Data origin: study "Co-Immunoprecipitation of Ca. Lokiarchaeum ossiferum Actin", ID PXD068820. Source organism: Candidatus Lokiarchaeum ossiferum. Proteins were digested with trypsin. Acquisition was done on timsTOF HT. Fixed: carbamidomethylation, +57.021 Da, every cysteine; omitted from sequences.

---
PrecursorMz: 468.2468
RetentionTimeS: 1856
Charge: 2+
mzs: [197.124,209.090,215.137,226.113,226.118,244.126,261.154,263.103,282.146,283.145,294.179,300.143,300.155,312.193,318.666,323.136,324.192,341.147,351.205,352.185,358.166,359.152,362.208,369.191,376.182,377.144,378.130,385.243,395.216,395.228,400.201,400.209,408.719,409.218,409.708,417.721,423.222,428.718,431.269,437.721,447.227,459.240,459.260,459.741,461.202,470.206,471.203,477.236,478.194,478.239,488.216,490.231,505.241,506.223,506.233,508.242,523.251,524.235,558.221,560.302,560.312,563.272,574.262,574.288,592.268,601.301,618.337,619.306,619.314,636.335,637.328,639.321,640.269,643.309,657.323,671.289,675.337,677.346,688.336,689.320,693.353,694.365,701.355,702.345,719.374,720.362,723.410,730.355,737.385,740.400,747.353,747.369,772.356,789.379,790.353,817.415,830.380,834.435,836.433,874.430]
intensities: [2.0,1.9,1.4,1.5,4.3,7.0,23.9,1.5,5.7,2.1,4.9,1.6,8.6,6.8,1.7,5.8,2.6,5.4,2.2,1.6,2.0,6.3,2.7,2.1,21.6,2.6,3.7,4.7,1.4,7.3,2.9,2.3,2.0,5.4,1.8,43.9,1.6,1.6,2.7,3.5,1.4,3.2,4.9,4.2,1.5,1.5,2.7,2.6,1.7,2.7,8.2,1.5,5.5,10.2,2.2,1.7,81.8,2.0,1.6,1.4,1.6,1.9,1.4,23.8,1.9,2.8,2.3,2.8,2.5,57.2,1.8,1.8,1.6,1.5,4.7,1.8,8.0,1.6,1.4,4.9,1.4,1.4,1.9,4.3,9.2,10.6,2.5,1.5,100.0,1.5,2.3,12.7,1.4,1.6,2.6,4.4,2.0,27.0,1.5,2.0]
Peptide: TIFDPSQK (highly likely)
Mods: none; Calculated mass: 934.4760 Da; Precursor error: +3.3 ppm; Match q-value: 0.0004; Neutral mass: 934.479 Da
Peak labels:
459.260 → y4
834.435 → y7
417.721 → y7²⁺
215.137 → b2
362.208 → b3
477.236 → b4
574.288 → b5
789.379 → b7
817.415 → y7-NH3
408.719 → y7-H2O²⁺
643.309 → b6-H2O
772.356 → b7-NH3
459.240 → p-H2O²⁺